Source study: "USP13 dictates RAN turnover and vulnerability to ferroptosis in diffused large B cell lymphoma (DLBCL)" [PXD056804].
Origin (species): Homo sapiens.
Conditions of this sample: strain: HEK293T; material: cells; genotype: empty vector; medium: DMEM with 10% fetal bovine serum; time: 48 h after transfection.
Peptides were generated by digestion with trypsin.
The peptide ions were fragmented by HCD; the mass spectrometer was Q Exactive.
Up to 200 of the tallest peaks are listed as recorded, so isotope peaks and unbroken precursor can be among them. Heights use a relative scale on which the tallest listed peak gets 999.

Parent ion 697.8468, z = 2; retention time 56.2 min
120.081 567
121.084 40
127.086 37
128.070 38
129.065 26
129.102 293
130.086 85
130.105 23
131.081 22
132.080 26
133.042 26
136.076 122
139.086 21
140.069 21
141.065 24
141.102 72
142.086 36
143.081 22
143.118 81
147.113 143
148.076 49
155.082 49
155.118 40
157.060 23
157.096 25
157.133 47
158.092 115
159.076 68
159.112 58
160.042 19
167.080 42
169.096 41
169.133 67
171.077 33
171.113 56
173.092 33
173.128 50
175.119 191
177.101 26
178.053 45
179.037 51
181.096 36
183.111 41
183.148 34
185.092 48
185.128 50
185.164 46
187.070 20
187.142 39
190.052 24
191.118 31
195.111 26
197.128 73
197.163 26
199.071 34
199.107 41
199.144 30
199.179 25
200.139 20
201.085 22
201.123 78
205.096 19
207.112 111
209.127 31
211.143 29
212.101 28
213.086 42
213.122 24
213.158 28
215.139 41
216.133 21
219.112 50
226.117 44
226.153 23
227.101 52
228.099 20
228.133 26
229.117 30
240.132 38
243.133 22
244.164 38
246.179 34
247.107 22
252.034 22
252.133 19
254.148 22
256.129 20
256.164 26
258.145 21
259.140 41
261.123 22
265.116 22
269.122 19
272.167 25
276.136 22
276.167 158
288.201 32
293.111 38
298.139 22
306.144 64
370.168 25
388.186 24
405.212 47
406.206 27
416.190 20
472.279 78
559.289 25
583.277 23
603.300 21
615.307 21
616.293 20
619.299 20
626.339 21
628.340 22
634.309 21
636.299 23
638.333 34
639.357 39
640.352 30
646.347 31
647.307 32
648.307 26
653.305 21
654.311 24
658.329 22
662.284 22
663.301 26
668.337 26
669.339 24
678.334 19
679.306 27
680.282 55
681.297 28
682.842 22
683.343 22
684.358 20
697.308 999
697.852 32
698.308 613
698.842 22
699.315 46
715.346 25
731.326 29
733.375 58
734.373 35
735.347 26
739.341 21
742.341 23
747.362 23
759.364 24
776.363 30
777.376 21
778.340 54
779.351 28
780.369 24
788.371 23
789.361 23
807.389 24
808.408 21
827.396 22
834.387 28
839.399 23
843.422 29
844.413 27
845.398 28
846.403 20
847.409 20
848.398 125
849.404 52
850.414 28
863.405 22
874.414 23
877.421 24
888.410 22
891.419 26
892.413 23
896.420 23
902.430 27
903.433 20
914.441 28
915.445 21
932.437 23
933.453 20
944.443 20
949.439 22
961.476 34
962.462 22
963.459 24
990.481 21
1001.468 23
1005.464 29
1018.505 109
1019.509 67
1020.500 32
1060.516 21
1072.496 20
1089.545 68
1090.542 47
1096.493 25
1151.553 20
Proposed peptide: TGFAGIDSSSPEVK [almost certain]
Mods: none
Molecular formula: C60H95N15O23
Calculated monoisotopic mass: 1393.6725 Da
Share of listed intensity explained: 24%
Taxon: Homo sapiens
Specificity: one end was not made by the enzyme
Ion assignments: 147.113 -> y1 | 246.179 -> y2 | 472.279 -> y4 | 646.347 -> y6 | 733.375 -> y7 | 848.398 -> y8 | 961.476 -> y9 | 1018.505 -> y10 | 1089.545 -> y11 | 159.076 -> b2 | 306.144 -> b3 | 129.102 -> y1-H2O | 130.086 -> y1-NH3 | 628.340 -> y6-H2O | 944.443 -> y9-NH3 | 1001.468 -> y10-NH3 | 141.065 -> b2-H2O | 416.190 -> b5-H2O | 731.326 -> b8-H2O | 131.081 -> a2 | 697.852 -> parent 2+ | 276.136 -> internal GFA | 120.081 -> F immonium | 121.084 -> F immonium 13C | 130.105 -> y1-H2O 13C | 734.373 -> y7 13C | 849.404 -> y8 13C | 850.414 -> y8 13C2 | 1019.509 -> y10 13C | 1020.500 -> y10 13C2 | 1090.542 -> y11 13C